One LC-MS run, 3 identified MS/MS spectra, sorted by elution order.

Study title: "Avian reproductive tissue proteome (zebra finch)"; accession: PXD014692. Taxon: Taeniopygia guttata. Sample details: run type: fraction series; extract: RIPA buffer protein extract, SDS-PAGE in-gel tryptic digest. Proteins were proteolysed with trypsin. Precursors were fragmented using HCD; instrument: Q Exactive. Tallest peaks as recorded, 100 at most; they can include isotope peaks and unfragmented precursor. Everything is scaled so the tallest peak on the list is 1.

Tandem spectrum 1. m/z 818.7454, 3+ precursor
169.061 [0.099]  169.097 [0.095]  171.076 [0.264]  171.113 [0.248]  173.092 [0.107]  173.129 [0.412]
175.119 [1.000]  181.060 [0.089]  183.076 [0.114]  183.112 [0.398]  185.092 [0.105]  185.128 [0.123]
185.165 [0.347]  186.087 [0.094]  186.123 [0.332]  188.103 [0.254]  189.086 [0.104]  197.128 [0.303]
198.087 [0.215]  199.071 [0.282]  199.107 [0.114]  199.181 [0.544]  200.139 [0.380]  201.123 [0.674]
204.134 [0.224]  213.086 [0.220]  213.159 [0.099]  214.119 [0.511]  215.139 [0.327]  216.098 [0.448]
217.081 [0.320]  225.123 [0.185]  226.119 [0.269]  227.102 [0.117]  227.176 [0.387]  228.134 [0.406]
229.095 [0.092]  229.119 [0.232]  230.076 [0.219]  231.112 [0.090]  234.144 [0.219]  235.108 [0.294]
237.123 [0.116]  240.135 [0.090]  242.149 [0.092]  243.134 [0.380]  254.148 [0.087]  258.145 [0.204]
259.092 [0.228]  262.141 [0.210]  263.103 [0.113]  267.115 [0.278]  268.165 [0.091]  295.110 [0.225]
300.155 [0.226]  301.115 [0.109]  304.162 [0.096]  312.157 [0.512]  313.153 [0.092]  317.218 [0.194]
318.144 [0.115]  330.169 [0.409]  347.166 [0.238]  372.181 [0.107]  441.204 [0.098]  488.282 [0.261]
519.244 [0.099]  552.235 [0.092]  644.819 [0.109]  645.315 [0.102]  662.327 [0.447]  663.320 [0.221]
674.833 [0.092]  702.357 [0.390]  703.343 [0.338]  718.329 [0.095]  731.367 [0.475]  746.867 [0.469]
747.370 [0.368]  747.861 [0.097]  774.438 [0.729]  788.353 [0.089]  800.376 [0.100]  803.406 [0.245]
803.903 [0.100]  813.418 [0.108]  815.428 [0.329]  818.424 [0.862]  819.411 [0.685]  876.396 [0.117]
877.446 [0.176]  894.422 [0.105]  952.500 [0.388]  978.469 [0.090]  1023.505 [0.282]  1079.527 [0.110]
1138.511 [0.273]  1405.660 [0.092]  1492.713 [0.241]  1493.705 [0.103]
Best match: LSELEEFISGPNNAHIQQVGDR at M+1
Conf.: 0.99
Ion assignments:
173.129  a2
175.119  y1
183.112  b2-H2O
201.123  b2
240.135  ISG-H2O internal
258.145  ISG internal
312.157  b3-H2O
330.169  b3
347.166  y3
519.244  LEEF internal
674.833  y12²⁺
702.357  y6
703.343  y13²⁺
746.867  y14²⁺
747.370  y14²⁺ iso1
803.406  y15²⁺
803.903  y15²⁺ iso1
815.428  y7
952.500  y8
1492.713  y14
1493.705  y14 iso1

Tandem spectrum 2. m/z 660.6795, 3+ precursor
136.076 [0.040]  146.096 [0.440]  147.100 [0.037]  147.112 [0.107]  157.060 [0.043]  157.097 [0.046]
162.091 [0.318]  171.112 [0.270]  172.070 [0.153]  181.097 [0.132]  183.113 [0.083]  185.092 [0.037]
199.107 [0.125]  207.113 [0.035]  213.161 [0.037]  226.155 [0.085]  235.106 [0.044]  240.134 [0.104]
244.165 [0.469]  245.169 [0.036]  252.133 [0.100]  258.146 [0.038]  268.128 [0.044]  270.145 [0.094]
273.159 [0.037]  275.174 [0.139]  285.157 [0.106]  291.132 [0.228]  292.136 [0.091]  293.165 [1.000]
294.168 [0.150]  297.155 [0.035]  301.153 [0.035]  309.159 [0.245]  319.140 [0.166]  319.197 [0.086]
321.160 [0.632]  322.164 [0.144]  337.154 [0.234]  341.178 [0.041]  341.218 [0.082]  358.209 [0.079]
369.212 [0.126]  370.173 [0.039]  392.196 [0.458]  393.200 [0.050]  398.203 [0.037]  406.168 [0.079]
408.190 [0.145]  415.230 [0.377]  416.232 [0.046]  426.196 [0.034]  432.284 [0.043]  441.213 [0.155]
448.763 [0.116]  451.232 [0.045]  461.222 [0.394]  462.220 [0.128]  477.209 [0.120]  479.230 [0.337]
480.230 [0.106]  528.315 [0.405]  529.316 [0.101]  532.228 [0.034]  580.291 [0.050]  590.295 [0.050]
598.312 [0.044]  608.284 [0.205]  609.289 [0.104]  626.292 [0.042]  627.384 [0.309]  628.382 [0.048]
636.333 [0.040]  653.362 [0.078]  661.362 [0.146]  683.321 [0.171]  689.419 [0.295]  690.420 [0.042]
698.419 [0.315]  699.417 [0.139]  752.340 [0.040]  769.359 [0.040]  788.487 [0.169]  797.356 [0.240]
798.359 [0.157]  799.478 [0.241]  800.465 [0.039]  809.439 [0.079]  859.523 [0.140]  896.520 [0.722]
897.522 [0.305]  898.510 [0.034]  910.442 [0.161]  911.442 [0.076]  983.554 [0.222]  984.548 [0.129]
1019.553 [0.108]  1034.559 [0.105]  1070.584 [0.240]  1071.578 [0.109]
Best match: (+26.02)-FFASFGNLSSPTAVLGNPK
Conf.: 0.90
Ion assignments:
146.096  a1
147.100  a1 iso1
147.112  y1
157.097  SP-CO internal
171.112  AV internal
172.070  GN internal
181.097  PT-H2O internal
185.092  SP internal
199.107  PT internal
207.113  SF-CO internal
213.161  VL internal
226.155  y2-H2O
235.106  SF internal
244.165  y2
245.169  y2 iso1
252.133  PTA-H2O internal
270.145  PTA internal
285.157  GNL internal
293.165  a2
294.168  a2 iso1
319.140  FGN internal
321.160  b2
322.164  b2 iso1
341.178  y3-NH3
341.218  AVLG internal
358.209  y3
369.212  PTAV internal
392.196  b3
393.200  b3 iso1
398.203  y4-NH3
415.230  y4
416.232  y4 iso1
448.763  y9²⁺
451.232  a4
461.222  b4-H2O
479.230  b4
480.230  b4 iso1
528.315  y5
529.316  y5 iso1
608.284  b5-H2O
609.289  b5-H2O iso1
626.292  b5
627.384  y6
628.382  y6 iso1
683.321  b6
698.419  y7
699.417  y7 iso1
797.356  b7
798.359  b7 iso1
799.478  y8
896.520  y9
897.522  y9 iso1
910.442  b8
911.442  b8 iso1
983.554  y10
1070.584  y11
1071.578  y11 iso1

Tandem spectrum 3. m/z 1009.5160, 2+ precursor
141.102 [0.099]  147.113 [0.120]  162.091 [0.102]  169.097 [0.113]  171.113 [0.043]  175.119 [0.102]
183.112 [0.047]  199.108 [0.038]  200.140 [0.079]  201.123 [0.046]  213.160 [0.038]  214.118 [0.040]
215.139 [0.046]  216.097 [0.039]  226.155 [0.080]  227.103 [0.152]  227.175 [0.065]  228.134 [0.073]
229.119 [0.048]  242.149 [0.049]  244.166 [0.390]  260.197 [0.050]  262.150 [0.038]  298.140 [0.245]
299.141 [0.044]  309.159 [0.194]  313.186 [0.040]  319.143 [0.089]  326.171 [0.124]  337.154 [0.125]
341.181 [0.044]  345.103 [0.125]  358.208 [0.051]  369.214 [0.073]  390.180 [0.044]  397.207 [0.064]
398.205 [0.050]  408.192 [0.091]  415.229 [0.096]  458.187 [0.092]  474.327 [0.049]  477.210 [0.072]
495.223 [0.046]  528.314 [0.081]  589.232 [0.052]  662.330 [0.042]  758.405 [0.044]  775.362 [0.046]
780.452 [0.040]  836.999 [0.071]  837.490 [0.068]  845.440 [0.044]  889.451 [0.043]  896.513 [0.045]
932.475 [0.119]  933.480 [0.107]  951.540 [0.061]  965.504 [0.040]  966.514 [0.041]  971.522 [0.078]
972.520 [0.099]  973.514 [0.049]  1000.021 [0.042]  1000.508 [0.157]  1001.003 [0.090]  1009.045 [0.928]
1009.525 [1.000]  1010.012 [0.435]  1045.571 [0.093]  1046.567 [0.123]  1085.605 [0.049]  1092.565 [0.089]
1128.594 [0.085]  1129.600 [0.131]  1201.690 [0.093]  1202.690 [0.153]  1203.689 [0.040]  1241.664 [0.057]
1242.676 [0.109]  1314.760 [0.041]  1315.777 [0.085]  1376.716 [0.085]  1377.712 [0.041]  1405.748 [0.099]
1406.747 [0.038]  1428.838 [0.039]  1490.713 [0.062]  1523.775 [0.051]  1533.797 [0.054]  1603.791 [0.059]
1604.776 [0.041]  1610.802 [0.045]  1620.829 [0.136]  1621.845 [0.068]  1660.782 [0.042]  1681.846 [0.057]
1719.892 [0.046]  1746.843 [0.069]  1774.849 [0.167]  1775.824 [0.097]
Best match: APEVSQYIYQ(+0.98)AYETILK at M+1
Conf.: 0.85
Ion assignments:
141.102  a2
147.113  y1
169.097  b2
260.197  y2
298.140  b3
299.141  b3 iso1
326.171  PEV internal
369.214  a4
397.207  b4
474.327  y4
758.405  y12-H2O²⁺
775.362  b7
966.514  y8
1000.021  parent-H2O²⁺
1000.508  parent-NH3²⁺
1001.003  parent-NH3²⁺ iso1
1129.600  y9
1242.676  y10
1405.748  y11
1406.747  y11 iso1
1533.797  y12
1603.791  y13-NH3
1620.829  y13
1621.845  y13 iso1
1719.892  y14